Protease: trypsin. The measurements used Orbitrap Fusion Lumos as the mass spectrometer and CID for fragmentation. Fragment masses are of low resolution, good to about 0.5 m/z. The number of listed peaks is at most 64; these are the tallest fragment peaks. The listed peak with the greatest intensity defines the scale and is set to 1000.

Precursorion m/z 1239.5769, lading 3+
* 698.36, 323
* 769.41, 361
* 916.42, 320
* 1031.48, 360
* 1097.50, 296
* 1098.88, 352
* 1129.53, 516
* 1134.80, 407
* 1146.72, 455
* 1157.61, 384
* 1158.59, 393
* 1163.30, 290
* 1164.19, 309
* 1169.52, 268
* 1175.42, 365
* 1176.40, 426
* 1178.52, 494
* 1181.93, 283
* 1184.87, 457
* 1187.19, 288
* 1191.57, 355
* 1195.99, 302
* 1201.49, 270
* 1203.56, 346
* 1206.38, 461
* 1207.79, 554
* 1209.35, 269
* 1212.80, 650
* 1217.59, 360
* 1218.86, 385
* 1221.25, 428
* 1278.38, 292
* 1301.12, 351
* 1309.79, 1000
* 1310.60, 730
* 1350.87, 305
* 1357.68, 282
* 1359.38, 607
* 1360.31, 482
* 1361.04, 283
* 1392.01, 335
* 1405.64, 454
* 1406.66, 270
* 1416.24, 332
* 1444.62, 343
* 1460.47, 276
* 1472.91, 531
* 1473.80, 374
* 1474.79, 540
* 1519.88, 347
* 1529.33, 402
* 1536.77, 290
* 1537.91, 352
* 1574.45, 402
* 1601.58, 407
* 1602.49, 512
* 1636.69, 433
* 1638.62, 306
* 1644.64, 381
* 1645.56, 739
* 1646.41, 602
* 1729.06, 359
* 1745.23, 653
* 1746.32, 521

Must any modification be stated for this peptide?
Yes, the peptide bears oxidation on M26.

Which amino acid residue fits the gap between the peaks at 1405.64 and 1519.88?
It works out to 114.24, which fits asparagine (N) (residue mass 114.04).

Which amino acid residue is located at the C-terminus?
Lysine, i.e. K.

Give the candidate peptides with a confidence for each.
LISLSEQNLVDCSHAQGNQGCNGGLM[+15.9949]DFAFQYIK, probability 99%

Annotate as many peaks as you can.
y5 (698.36) | y6 +A (769.41) | y7 +F (916.42) | y8 +D (1031.48) | y9 +M[+15.9949] (1178.52) | y12 +GGL (1405.64) | y13 +N (1519.88) | y22(2+) (1201.49) | y28(2+) (1537.91) | y29(2+) +E (1602.49) | y30(2+) +S (1645.56) | b10 (1097.50) | b23(2+) (1184.87) | b28(2+) (1474.79) | y12+i (1406.66)